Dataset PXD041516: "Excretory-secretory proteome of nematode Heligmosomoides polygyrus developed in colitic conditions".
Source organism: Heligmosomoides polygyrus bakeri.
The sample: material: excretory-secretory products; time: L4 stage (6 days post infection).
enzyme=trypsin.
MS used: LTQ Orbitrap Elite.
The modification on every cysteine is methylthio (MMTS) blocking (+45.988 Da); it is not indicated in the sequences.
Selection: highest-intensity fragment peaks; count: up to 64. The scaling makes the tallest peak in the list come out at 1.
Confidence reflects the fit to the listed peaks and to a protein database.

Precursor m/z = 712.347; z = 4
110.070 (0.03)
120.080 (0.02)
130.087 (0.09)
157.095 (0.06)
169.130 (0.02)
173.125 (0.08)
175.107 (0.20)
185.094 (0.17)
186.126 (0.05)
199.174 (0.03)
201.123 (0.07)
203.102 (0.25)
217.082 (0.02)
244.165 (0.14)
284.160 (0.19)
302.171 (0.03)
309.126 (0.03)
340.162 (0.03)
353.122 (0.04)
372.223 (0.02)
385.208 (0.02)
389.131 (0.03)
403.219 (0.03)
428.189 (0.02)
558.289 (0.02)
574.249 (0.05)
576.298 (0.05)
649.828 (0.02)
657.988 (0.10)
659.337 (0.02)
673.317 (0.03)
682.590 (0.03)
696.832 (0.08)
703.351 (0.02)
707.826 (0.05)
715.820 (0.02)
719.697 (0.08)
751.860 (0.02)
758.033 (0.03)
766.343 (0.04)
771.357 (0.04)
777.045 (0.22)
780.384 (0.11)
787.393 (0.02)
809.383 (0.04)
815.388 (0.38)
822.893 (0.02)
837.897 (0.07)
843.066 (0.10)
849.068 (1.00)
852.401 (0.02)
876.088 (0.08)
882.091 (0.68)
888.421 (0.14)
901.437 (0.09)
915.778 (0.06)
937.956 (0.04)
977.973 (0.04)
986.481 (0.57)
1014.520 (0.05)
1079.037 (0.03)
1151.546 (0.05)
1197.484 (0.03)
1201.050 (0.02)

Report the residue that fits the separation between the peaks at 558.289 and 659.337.
The peaks are 101.048 apart, matching threonine (T) with residue mass 101.048.

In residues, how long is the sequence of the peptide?
The peptide has 27 residues.

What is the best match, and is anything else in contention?
TTVTDGDGKPVTDGGFFHINQTGEQPK (99%)

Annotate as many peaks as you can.
110.070: imm H | 120.080: imm F | 130.087: y1-NH3 | 175.107: a2 | 185.094: b2-H2O | 201.123: internal TV | 203.102: b2 | 217.082: internal TD | 244.165: y2 | 284.160: b3-H2O | 302.171: b3 | 372.223: y3 | 385.208: b4-H2O | 389.131: internal TDGD | 403.219: b4 | 558.289: y5 | 576.298: y10++ | 649.828: y11++ | 657.988: y18+++ | 659.337: y6 | 719.697: y20+++ | 758.033: y21+++ | 766.343: b16-NH3++ | 777.045: y22+++ | 780.384: y14++ | 787.393: y7 | 815.388: y23+++ | 837.897: y15++ | 849.068: y24+++ | 882.091: y25+++ | 888.421: y16++ | 901.437: y8 | 915.778: y26+++ | 937.956: y17++ | 977.973: y18-NH3++ | 986.481: y18++ | 1014.520: y9 | 1079.037: y20++

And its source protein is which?
C1q domain-containing protein (HPBE_LOCUS13512, A0A183FY25), residues 137 to 163.

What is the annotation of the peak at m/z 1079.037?
m/z 1079.037 is identified as y20++, representing the last 20 residues (GKPVTDGGFFHINQTGEQPK), charge 2+.

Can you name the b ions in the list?
b2, b3 and b4.